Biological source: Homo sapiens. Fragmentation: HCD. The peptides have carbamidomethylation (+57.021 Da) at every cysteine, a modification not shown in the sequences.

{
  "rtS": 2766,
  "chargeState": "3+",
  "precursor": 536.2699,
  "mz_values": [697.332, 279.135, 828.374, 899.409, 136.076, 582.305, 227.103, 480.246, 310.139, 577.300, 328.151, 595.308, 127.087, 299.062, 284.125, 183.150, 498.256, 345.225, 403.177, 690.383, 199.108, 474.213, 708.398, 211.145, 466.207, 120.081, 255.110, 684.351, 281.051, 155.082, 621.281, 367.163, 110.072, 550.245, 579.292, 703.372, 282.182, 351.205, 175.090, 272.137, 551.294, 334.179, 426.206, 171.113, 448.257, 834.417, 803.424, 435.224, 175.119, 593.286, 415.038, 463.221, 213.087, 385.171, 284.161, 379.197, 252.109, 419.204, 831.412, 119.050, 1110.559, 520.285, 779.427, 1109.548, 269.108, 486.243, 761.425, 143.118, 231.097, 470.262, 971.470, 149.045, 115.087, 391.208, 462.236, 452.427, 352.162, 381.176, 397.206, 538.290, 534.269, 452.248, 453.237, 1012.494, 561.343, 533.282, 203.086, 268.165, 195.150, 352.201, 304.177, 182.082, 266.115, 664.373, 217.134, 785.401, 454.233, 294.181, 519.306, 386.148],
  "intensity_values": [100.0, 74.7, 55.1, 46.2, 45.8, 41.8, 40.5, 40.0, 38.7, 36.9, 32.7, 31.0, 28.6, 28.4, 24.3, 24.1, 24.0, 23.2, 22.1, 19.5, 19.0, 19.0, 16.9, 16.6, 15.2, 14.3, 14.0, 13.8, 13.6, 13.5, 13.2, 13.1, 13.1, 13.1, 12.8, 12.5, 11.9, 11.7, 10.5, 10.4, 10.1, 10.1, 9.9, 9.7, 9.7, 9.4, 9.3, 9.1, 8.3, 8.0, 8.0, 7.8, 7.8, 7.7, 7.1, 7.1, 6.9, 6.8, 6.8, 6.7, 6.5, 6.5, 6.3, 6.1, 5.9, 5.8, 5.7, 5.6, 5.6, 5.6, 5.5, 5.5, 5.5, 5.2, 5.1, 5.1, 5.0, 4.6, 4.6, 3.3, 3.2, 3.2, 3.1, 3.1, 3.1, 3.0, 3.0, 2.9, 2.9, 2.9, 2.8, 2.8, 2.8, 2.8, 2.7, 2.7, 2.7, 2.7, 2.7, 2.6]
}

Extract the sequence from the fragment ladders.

Converting the precursor at m/z 536.2699 (3+) to neutral mass gives 1605.788 Da.

From the C-terminus, the y series, with water plus one proton (19.018) as its origin:
y1 182.082: +163.064 = Y
y2 279.135: +97.053 = P
y3 426.206: +147.071 = F
y4 582.305: +156.099 = R
y5 697.332: +115.027 = D
y6 828.374: +131.042 = M
y7 899.409: +71.035 = A
y8 1012.494: +113.085 = L/I
y9 1109.548: +97.054 = P
Subtracting the last y ion from MH+: 497.25 = an unassigned stretch

Stepping through the b ions from the N-terminus, beginning from a proton (1.007):
b2 171.113: +170.106 = maybe A + V, or G + L/I; order not shown
b3 268.165: +97.052 = P
b4 397.206: +129.041 = E
b5 498.256: +101.050 = T
b6 595.308: +97.052 = P
b7 708.398: +113.090 = L/I
b8 779.427: +71.029 = A

Reading, N- to C-terminus: [170.106 Da]PETPLAMDRFPY (unresolved stretches are given as masses). L is written for L/I.

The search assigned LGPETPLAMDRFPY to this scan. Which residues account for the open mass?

- LG: calculated 170.106, observed 170.106
Total: 1605.786 Da calculated, 1605.788 Da from the precursor.

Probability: 0.99
Fragment annotation: Imm-F = 120.081, internal GP-CO = 127.087, Imm-Y = 136.076, a2 = 143.118, internal GP = 155.082, b2 = 171.113, internal AM-CO = 175.090, y1 = 182.082, internal PL-CO = 183.150, internal TP = 199.108, internal AM = 203.086, internal PL = 211.145, internal ET-H2O = 213.087, internal PE = 227.103, internal ET = 231.097, internal GPE-H2O = 266.115, b3 = 268.165, internal DR = 272.137, y2 = 279.135, internal PLA = 282.182, internal GPE = 284.125, internal RF = 304.177, internal PET-H2O = 310.139, internal PET = 328.151, b4-H2O = 379.197, internal GPET = 385.171, b4 = 397.206, internal MDR = 403.177, internal DRF = 419.204, y3 = 426.206, a5 = 470.262, internal AMDR = 474.213, b5-H2O = 480.246, b5 = 498.256, internal PETPL = 538.290, internal MDRF = 550.245, b6-H2O = 577.300, y4 = 582.305, b6 = 595.308, internal PLAMDR = 684.351, b7-H2O = 690.383, y5 = 697.332, b7 = 708.398, b8-H2O = 761.425, b8 = 779.427, y6 = 828.374, y7 = 899.409, y8 = 1012.494, y9 = 1109.548, y9+i = 1110.559